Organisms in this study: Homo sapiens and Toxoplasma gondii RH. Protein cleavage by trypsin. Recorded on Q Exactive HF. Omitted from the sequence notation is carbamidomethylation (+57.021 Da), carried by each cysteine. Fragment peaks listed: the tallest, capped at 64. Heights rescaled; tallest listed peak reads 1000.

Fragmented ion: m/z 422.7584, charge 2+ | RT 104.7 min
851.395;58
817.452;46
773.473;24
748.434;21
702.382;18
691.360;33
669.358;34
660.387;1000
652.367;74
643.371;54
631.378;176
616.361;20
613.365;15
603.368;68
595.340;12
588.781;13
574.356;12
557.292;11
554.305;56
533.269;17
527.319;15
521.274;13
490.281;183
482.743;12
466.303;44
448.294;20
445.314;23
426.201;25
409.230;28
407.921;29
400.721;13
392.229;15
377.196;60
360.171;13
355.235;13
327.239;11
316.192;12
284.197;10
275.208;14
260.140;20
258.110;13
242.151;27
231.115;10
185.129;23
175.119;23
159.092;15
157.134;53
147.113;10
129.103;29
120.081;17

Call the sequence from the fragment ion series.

The precursor ion at m/z 422.7584 carries charge 2+, so its neutral mass is 843.502 Da.

y ladder as read from the C-terminus, with water plus a proton (19.018) as the base:
y1 175.119: +156.101 = R
y3 377.196: +202.077 = a gap, perhaps A + M, or D + S, or T + T
y4 490.281: +113.085 = L/I
y5 603.368: +113.087 = L/I
y6 660.387: +57.019 = G
y7 773.473: +113.086 = L/I
What is left from the last y ion to MH+: 71.04 = A

b series, N-terminal residue first, counted from a proton (1.007):
b2 185.129: +184.122 = a gap, perhaps A + L/I
b3 242.151: +57.022 = G
b4 355.235: +113.084 = L/I

So far the sequence reads ALGLL{202.077}R, with masses in place of the unread parts. L is written for L/I.

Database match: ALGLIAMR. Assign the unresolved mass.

202.077: AM, 202.078 by calculation
Total: 843.500 Da calculated, 843.502 Da from the precursor.

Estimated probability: 0.99
Peak assignments:
157.134  a2
175.119  y1
185.129  b2
242.151  b3
284.197  internal LGL
327.239  a4
355.235  b4
360.171  y3-NH3
377.196  y3
490.281  y4
603.368  y5
660.387  y6
773.473  y7